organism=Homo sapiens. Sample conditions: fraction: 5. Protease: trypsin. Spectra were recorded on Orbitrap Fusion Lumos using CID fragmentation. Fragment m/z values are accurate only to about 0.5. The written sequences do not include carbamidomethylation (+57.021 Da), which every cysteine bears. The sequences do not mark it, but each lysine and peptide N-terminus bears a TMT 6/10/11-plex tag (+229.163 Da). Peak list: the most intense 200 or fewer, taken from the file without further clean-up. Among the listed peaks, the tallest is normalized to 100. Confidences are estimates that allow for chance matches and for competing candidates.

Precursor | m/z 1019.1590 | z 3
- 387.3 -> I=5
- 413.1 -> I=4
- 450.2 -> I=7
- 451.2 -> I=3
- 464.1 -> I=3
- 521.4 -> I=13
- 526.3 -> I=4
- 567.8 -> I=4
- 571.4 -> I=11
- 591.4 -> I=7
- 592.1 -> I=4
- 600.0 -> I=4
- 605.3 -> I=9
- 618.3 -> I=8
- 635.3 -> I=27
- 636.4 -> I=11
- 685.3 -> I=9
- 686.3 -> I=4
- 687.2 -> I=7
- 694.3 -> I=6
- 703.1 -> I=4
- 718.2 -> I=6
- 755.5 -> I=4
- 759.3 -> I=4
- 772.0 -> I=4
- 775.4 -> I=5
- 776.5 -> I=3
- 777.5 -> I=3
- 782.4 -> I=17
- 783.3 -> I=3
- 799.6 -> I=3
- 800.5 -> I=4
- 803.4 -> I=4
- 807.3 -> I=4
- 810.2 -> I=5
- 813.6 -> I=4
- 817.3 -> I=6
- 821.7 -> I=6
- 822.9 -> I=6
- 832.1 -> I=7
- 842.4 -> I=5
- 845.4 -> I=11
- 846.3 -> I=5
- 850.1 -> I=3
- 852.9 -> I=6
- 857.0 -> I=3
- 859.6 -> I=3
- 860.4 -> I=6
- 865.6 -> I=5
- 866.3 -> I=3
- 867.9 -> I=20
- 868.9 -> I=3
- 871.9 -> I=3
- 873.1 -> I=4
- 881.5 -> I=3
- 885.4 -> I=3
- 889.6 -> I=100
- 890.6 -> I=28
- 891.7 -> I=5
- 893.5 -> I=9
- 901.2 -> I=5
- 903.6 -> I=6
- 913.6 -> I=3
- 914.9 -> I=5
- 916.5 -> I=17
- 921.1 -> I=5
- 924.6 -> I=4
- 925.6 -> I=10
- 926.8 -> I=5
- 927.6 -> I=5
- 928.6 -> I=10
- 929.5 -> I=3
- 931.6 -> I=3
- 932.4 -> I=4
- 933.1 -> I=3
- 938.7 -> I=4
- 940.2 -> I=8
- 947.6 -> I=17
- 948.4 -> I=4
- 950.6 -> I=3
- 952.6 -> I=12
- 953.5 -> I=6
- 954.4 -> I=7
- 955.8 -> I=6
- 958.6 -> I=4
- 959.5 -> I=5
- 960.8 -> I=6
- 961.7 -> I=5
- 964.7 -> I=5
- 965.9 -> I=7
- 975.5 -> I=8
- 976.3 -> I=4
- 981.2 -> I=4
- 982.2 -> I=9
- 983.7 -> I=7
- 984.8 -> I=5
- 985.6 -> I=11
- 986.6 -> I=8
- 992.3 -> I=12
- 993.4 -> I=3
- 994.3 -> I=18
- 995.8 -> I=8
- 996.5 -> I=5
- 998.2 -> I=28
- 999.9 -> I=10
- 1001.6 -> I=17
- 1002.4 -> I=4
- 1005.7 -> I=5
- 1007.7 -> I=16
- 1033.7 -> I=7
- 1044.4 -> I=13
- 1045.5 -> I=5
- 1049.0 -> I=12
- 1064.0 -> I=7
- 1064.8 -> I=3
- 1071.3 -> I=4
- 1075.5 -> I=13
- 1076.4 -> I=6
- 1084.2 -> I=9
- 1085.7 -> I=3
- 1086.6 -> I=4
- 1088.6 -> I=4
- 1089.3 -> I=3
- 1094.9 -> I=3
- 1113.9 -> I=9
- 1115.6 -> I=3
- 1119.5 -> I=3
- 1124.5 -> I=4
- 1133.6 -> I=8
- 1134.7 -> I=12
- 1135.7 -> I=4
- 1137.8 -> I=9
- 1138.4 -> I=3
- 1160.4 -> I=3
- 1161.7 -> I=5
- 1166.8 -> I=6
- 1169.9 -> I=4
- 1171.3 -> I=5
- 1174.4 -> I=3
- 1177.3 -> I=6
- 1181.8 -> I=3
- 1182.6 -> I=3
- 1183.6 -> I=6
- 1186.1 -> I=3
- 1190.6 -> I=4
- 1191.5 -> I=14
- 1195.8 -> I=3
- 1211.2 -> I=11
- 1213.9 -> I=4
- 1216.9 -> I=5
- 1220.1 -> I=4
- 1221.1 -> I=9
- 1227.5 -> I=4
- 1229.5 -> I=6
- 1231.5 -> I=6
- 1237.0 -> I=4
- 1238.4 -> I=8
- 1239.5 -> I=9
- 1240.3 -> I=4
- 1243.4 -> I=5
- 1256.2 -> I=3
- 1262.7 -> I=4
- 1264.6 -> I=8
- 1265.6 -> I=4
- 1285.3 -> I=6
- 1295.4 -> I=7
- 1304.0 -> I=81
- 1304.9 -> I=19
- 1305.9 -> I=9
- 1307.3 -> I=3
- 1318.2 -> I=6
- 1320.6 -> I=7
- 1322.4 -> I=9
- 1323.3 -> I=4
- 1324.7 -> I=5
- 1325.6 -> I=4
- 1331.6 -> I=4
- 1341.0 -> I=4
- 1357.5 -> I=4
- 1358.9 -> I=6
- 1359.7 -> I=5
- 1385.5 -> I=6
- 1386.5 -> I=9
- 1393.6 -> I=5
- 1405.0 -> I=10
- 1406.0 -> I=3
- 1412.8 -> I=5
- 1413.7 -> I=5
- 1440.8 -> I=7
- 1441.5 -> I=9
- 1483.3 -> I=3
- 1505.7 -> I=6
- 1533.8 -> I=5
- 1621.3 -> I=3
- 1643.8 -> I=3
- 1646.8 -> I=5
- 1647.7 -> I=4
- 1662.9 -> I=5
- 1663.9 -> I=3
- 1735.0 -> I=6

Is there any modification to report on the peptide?
Yes, specifically oxidation on M16 and oxidation on M23.

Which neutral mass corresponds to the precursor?
First m/z − 1.00728, then × 3: 3054.455 Da.

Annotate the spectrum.
y3 (450.2) | y4 (521.4) | y5 (635.3) | y6 (782.4) | y8 (1044.4) | y9 (1191.5) | y10 (1322.4) | y11 (1393.6) | y18^2 (1084.2) | b3 (605.3) | b6 (889.6) | b8 (1133.6) | b11 (1405.0) | b13 (1662.9) | b18^2 (1137.8) | b19^2 (1211.2) | b21^2 (1304.0) | b23^2 (1441.5) | y14-H2O^2 or b14^2 (867.9) | y5 iso1 (636.4) | y6 iso1 (783.3) | b6 iso1 (890.6) | y8 iso1 (1045.5) | y10 iso1 (1323.3) | b11 iso1 (1406.0) | b13 iso1 (1663.9)

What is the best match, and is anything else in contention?
LYVGNIPFGITEEAMM(+15.99)DFFNAQM(+15.99)R (high); alternatively LYVGNIPFGITEEAM(+15.99)MDFFNAQM(+15.99)R (very low)

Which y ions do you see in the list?
y3, y4, y5, y6, y8, y9, y10, y11 and y18.

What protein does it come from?
Splicing factor U2AF 65 kDa subunit (U2AF2, P26368), residues 151 to 174.

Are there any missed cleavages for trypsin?
Missed sites: 0.